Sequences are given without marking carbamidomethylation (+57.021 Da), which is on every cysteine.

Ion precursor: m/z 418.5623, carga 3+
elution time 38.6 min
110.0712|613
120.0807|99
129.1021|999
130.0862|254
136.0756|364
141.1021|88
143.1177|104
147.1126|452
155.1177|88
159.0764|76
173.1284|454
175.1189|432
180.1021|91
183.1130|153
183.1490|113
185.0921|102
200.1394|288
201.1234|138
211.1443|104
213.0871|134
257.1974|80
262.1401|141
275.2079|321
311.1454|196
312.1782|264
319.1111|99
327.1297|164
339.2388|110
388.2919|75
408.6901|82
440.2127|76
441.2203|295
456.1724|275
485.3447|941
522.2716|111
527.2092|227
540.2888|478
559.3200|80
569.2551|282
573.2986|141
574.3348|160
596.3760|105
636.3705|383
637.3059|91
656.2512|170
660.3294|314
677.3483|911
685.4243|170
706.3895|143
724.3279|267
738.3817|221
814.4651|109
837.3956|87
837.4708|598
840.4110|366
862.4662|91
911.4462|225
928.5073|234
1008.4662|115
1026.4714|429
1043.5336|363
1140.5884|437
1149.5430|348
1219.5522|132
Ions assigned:
  147.1126 y1
  275.2079 y2
  388.2919 y3
  485.3447 y4
  685.4243 y6
  814.4651 y7
  928.5073 y8
  1043.5336 y9
  522.2716 y9 2+
  1140.5884 y10
  211.1443 b2
  440.2127 b4
  569.2551 b5
  129.1021 y1-H2O
  130.0862 y1-NH3
  257.1974 y2-H2O
  596.3760 y5-H2O
  183.1490 a2
  327.1297 int(PDN)
  339.2388 int(PIK)
  456.1724 int(PDNE)
  527.2092 int(PDNEA)
  656.2512 int(PDNEAE)
Interpretation: IPDNEAEPIKK, very high
Modified residues: none | Molecular formula: C55H92N14O19 | Monoisotopic mass: 1252.6663 Da | Backbone bonds with an ion: 9 of 10 | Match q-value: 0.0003
Apparently also in the isolation window: NLDAYHVEHR (3+), giving y1 175.1189, y2 312.1782, y3 441.2203, y4 540.2888, y5 677.3483, y6 840.4110, y7 911.4462, y8 1026.4714

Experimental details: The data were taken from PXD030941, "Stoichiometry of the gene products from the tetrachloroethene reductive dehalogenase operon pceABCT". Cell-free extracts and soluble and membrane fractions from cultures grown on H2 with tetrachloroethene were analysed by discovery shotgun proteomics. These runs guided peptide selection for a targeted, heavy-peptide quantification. Digestion of the proteins employed trypsin. The experiment used Orbitrap Exploris 480 as its mass spectrometer.